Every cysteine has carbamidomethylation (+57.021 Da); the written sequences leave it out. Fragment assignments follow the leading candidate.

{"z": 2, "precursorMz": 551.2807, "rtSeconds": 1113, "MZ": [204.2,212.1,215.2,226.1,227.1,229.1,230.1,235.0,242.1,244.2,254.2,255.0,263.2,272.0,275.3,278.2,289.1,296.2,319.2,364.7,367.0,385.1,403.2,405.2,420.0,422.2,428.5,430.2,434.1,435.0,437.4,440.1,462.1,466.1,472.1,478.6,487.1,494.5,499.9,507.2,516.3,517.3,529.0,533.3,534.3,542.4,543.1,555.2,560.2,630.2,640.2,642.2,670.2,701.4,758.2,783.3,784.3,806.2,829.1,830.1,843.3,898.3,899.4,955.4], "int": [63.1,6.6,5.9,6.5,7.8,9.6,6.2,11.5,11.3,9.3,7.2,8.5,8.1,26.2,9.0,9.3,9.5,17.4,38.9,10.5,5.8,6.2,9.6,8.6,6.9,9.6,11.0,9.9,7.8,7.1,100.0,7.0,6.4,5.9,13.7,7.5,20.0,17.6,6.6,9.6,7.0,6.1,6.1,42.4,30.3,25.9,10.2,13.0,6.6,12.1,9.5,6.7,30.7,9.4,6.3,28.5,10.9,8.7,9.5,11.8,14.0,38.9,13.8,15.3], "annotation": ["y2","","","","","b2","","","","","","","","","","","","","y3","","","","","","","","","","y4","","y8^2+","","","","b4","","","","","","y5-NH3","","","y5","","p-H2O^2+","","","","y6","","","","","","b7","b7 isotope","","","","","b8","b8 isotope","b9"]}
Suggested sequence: LDSRPVDDGK - secure, 99%
Mods: none | Explained intensity: 46% | Cleavages seen: 7 of 9 | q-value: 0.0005 | Protein: Transcriptional repressor NrdR (nrdR, Q45549) | Species: Bacillus subtilis | Cleavage: one end was not made by the enzyme | Residues whose order the peaks leave open: L1-D2, S3-R4

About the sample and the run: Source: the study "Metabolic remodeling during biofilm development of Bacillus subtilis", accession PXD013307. Source organism: Bacillus subtilis subsp. subtilis NCIB 3610 = ATCC 6051 = DSM 10. Sample details: strain: NCIB 3610; material: pellicle biofilm cells; time: 32 h. Cleaved with trypsin. Note that fragmentation was by HCD. The fragment scans are low resolution (about ±0.5 m/z).